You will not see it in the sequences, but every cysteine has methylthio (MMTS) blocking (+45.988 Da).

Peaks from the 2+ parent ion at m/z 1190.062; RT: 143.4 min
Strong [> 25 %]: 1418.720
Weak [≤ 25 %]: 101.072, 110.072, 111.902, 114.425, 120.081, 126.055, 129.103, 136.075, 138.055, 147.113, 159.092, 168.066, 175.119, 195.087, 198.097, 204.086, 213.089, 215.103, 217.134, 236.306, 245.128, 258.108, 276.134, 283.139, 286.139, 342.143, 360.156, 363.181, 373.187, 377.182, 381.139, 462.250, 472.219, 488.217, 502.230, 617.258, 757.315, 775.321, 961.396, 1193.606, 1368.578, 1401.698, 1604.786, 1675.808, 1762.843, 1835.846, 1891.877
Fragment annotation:
y1 175.119
y3 363.181
y4 462.250
y11 1193.606
y13 1418.720
y14 1604.786
y15 1675.808
y16 1762.843
y17 1891.877
b2 213.089
b3 360.156
b4 488.217
b5 617.258
b7 775.321
b8 961.396
y13-NH3 1401.698
b3-H2O 342.143
b7-H2O 757.315
PF-CO internal 217.134
PF internal 245.128
QE internal 258.108
FQ internal 276.134
PQG internal 283.139
PFQ internal 373.187
PFQE internal 502.230
imm. Q 101.072
imm. F 120.081
imm. W 159.092
Top hit: DPFQESAWPQGFGQLTQVGMR [99%]
Formula: C106H155N29O32S; Intensity explained: 85%; Cleavages seen: 11 of 20; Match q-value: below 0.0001; From protein: Lysosomal acid phosphatase (ACP2, A0A8V0ZX41); Position in protein: 49-69; Neutral mass: 2378.109 Da; Stretches of unproven order: D1-P2, P9-Q10, G11-Q17, G19-M20

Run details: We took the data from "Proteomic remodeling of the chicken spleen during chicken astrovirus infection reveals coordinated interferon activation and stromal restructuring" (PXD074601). Origin (species): Gallus gallus. The sample: strain: specific-pathogen-free White Leghorn; material: spleen; time: 4 days post-infection. The sample was digested using trypsin. Acquisition was done on Q Exactive.